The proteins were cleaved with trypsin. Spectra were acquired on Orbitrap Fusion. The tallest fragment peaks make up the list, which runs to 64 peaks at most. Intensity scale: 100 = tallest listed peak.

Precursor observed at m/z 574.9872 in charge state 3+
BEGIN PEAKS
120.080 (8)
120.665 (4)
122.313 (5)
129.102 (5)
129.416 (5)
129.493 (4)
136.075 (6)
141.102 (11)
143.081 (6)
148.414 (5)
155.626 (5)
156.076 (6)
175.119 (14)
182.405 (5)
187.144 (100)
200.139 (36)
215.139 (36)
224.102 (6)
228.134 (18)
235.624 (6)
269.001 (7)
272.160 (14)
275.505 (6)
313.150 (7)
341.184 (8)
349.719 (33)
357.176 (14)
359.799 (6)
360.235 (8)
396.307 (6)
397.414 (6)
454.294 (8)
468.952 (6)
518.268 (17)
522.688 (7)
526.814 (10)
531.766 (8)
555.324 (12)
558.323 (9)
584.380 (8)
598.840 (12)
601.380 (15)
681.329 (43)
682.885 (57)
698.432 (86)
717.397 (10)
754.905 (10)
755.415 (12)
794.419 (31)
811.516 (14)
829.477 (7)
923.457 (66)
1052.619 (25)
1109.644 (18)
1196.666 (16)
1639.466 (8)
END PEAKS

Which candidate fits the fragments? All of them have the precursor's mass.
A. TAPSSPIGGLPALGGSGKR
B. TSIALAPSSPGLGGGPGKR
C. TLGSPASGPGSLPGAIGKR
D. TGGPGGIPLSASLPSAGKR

The answer is C. b and y ions matched in the spectrum: 3 for A, 2 for B, 16 for C and 3 for D.

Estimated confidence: confident
Ion assignments: a(2) at 187.144; y(7) at 698.432; y(15)++ at 682.885; b(2) at 215.139; y(7)++ at 349.719; y(11) at 1052.619; y(12) at 1109.644; y(13) at 1196.666; y(6) at 601.380; y(8) at 811.516; y(1) at 175.119; b(3) at 272.160; y(13)++ at 598.840; y(12)++ at 555.324; y(17)++ at 754.905; y(11)++ at 526.814; y(16)-H2O++ at 717.397; y(3) at 360.235; b(4)-H2O at 341.184; internal-GSPA at 313.150